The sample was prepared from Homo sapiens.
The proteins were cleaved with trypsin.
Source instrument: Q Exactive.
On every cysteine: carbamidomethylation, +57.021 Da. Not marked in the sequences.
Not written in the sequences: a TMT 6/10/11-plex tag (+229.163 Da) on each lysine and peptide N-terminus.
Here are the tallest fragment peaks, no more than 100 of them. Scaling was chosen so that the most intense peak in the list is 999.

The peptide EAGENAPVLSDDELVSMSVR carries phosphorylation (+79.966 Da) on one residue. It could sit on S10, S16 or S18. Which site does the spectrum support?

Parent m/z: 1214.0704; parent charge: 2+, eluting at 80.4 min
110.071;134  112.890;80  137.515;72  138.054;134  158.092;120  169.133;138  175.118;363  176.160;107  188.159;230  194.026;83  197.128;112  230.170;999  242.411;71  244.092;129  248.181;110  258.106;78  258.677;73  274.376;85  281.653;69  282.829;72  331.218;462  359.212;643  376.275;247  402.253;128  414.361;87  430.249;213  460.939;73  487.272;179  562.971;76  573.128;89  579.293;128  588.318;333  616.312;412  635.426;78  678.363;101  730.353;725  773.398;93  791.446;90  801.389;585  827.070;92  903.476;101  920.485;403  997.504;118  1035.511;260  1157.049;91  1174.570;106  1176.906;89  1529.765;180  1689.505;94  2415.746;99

The location is S10: EAGENAPVLS[Phospho]DDELVSMSVR. Take y5 at 579.293, y8 at 920.485 and y9 at 1035.511: this evidence fits S10 and not S16. Looking at y5 at 579.293, y8 at 920.485 and y9 at 1035.511, the match is with S10, not with S18.

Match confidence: near certain
What each peak is: 230.170 -> tag ion; 730.353 -> b5; 359.212 -> b1; 801.389 -> b6; 331.218 -> a1; 616.312 -> b4; 920.485 -> y8; 175.118 -> y1; 588.318 -> a4; 1035.511 -> y9; 430.249 -> b2; 487.272 -> b3; 169.133 -> int. PV-CO; 244.092 -> int. EN; 402.253 -> a2; 579.293 -> y5; 158.092 -> y1-NH3; 997.504 -> b8; 197.128 -> int. PV; 678.363 -> y6; 773.398 -> a6; 791.446 -> y7; 258.106 -> int. AGE